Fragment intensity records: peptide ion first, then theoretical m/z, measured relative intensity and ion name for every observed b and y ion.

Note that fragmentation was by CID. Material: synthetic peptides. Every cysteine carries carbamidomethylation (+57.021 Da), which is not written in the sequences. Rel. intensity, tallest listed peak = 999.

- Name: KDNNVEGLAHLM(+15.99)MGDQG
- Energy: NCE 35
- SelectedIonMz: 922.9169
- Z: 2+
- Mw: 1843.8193
Peak m/z  RA  ion
319.125  9  y3+
358.172  30  b3+
376.146  11  y4+
471.238  17  b9++
472.215  24  b4+
488.205  15  y9++
507.187  104  y5+
539.767  36  b10++
571.283  63  b5+
573.258  34  y11++
596.309  26  b11++
637.779  80  y12++
654.222  94  y6+
669.827  58  b12++
687.313  41  y13++
700.326  192  b6+
735.347  126  b13++
744.334  25  y14++
757.348  41  b7+
763.858  56  b14++
767.306  139  y7+
801.356  23  y15++
821.372  999  b15++
858.869  146  y16++
870.432  278  b8+
885.401  561  b16++
904.365  662  y8+
941.469  176  b9+
975.402  237  y9+
1078.528  258  b10+
1088.486  51  y10+
1145.508  287  y11+
1191.612  324  b11+
1274.550  186  y12+
1338.647  122  b12+
1373.619  44  y13+
1469.688  23  b13+
1487.662  25  y14+
1526.709  10  b14+
1601.705  43  y15+
1641.736  38  b15+
1716.732  26  y16+

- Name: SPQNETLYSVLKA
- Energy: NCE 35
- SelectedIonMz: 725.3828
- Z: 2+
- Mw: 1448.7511
Peak m/z  RA  ion
218.150  110  y2+
313.151  75  b3+
331.234  295  y3+
397.245  96  y7++
427.194  153  b4+
430.302  200  y4+
512.290  86  y9++
517.334  910  y5+
556.236  449  b5+
569.311  115  y10++
633.340  540  y11++
657.284  203  b6+
680.398  999  y6+
681.867  859  y12++
770.368  226  b7+
793.482  338  y7+
894.529  893  y8+
933.431  310  b8+
1020.463  124  b9+
1023.572  356  y9+
1119.532  285  b10+
1137.615  637  y10+
1232.616  581  b11+
1265.674  200  y11+
1362.726  8  y12+

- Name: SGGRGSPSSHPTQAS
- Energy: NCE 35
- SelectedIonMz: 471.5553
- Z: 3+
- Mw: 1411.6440
Peak m/z  RA  ion
145.061  1  b2+
177.087  21  y2+
202.082  2  b3+
208.106  2  b5++
300.148  9  b7++
305.146  7  y3+
320.656  4  y6++
358.183  6  b4+
364.172  8  y7++
387.180  7  b9++
406.193  8  y4+
407.688  14  y8++
415.205  15  b5+
456.215  130  y9++
499.731  7  y10++
502.237  7  b6+
503.246  6  y5+
504.236  6  b11++
528.241  9  y11++
554.760  16  b12++
599.290  15  b7+
618.789  401  b13++
640.305  20  y6+
654.308  999  b14++
663.313  22  y14++
686.322  5  b8+
727.337  5  y7+
773.354  5  b9+
814.369  2  y8+
910.413  1  b10+
911.422  3  y9+

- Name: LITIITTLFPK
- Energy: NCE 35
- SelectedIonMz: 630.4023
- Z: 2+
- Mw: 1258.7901
Peak m/z  RA  ion
227.175  200  b2+
244.166  369  y2+
303.186  7  y5++
328.223  146  b3+
391.234  974  y3+
410.252  6  y7++
441.307  211  b4+
466.794  11  y8++
504.318  136  y4+
517.318  191  y9++
554.391  213  b5+
573.860  48  y10++
605.366  312  y5+
655.439  114  b6+
706.413  548  y6+
756.487  86  b7+
819.497  659  y7+
869.571  422  b8+
932.582  204  y8+
1016.639  384  b9+
1033.629  999  y9+
1113.692  26  b10+
1146.713  10  y10+

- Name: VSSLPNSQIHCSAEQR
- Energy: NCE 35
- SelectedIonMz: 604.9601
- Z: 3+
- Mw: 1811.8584
Peak m/z  RA  ion
187.108  22  b2+
216.614  1  y3++
252.132  1  y4++
274.140  14  b3+
303.178  12  y2+
387.224  42  b4+
432.220  3  y3+
444.193  8  y7++
484.277  3  b5+
500.735  10  y8++
503.257  2  y4+
532.280  3  b10++
564.764  8  y9++
590.289  5  y5+
608.280  1  y10++
612.296  1  b11++
655.812  1  b12++
665.302  15  y11++
685.352  1  b7+
691.330  2  b13++
713.828  999  y12++
750.320  6  y6+
755.851  15  b14++
770.370  58  y13++
813.886  347  y14++
819.881  1  b15++
857.402  129  y15++
887.379  4  y7+
926.494  1  b9+
1063.553  1  b10+

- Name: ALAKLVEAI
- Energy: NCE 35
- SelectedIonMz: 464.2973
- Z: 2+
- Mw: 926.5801
Peak m/z  RA  ion
132.102  47  y1+
185.128  283  b2+
192.634  4  b4++
203.139  426  y2+
249.176  7  b5++
256.166  48  b3+
298.710  8  b6++
332.182  396  y3+
336.718  3  y6++
363.231  47  b7++
372.237  26  y7++
384.261  81  b4+
398.750  400  b8++
428.779  50  y8++
431.250  136  y4+
497.345  110  b5+
544.334  68  y5+
596.413  756  b6+
672.429  100  y6+
725.456  928  b7+
743.466  999  y7+
796.493  855  b8+
856.550  3  y8+

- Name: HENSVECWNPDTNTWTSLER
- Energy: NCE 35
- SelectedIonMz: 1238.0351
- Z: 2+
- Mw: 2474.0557
Peak m/z  RA  ion
381.152  20  b3+
417.246  29  y3+
468.184  22  b4+
504.278  126  y4+
567.252  104  b5+
605.325  84  y5+
627.254  39  b10++
696.295  275  b6+
717.336  78  y12++
735.291  40  b12++
791.405  60  y6+
792.313  40  b13++
810.376  47  y13++
856.325  97  b7+
892.452  199  y7+
935.876  30  b15++
1006.495  148  y8+
1042.405  150  b8+
1047.963  71  y17++
1104.984  70  y18++
1107.543  613  y9+
1150.979  13  b19++
1156.448  826  b9+
1169.506  95  y19++
1222.570  156  y10+
1319.623  999  y11+
1368.527  304  b11+
1433.666  482  y12+
1469.575  25  b12+
1583.618  50  b13+
1619.745  136  y13+
1684.666  56  b14+
1779.776  285  y14+
1870.745  37  b15+
1971.793  15  b16+